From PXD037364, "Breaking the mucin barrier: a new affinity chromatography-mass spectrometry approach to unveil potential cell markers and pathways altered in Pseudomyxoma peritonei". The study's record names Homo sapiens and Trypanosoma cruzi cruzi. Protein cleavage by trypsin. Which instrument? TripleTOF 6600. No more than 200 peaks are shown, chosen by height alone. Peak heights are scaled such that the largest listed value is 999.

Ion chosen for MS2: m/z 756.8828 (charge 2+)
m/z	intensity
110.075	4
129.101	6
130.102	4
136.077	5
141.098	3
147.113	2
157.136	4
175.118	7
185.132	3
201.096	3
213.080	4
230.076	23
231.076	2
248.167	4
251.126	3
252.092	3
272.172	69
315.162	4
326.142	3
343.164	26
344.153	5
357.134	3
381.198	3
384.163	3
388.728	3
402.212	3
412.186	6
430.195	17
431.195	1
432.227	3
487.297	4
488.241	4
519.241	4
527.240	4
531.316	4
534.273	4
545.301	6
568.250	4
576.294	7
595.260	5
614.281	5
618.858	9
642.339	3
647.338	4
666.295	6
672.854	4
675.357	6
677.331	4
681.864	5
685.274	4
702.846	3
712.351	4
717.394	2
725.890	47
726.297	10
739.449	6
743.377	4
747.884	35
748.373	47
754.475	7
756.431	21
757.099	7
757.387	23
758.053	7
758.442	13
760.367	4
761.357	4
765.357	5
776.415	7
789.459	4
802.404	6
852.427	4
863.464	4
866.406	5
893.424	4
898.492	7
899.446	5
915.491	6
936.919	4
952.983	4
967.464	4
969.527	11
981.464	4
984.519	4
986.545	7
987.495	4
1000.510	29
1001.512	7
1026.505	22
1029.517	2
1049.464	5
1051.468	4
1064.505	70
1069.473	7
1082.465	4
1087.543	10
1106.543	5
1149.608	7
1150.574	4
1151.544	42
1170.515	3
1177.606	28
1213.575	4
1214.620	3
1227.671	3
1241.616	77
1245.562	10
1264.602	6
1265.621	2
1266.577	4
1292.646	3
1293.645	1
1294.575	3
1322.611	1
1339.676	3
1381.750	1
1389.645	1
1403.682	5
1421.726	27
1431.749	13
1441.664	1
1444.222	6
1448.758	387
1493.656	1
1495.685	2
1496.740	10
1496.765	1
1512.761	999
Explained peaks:
  175.118 y1 +R
  272.172 y2 +P
  802.404 y7
  915.491 y8 +L
  986.545 y9 +A
  899.446 b8
  1241.616 b11 +GRE
  898.492 y8-NH3
  969.527 y9-NH3
  747.884 precursor-H2O²⁺
  748.373 precursor-NH3²⁺
  1512.761 precursor
Top hit: M[Oxidation]ELHALSTGREPR
Conf.: tentative
Other possibilities: none close
Measured neutral mass: 1511.751 Da